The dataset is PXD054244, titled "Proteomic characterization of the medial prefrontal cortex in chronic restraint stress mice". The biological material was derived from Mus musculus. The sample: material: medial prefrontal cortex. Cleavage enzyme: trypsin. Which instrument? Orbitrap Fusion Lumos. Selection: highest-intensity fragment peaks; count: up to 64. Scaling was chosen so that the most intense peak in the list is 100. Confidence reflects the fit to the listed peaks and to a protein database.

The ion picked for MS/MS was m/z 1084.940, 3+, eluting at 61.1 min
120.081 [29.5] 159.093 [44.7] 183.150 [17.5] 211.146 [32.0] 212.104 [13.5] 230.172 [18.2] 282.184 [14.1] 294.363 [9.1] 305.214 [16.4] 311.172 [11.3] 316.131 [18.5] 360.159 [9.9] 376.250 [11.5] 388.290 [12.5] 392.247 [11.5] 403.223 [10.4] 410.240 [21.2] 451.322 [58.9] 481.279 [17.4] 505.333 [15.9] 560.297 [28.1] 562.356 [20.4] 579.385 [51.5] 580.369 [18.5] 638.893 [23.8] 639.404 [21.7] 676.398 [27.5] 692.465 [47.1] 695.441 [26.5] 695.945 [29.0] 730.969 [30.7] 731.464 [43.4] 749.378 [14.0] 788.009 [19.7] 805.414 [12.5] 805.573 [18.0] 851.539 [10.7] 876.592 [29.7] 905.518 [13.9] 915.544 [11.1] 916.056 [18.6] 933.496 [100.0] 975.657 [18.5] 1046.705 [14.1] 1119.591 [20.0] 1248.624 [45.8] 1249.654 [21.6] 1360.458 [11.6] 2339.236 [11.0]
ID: (+304.21)-SLGNEQWEFTLGMPLAQAVAILQK(+304.21)
Reliability: confident
Modified residues: a TMTpro tag on the N-terminus and a TMTpro tag on K24; Elemental formula: C136[13C]14H240N32[15N]4O41S; Bond coverage: 13 of 23; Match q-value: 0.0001; From protein: Phagosome assembly factor 1 (Phaf1, Q922R1); Residues: 11-34; Protein's organism: Mus musculus; Precursor neutral mass: 3251.798 Da; Order not shown by the fragments: E5-Q6, F9-Q17, A20-I21
Ions assigned: 120.081 = immonium F | 159.093 = immonium W | 183.150 = internal PL-CO | 211.146 = internal PL | 282.184 = internal PLA | 305.214 = whole tag | 316.131 = internal WE | 392.247 = b1+ | 410.240 = internal PLAQ | 451.322 = y1+ | 481.279 = internal PLAQA | 505.333 = b2+ | 562.356 = b3+ | 579.385 = y2+ | 676.398 = b4+ | 692.465 = y3+ | 876.592 = y5+ | 933.496 = b6+ | 975.657 = y6+ | 1046.705 = y7+ | 1119.591 = b7+ | 1248.624 = b8+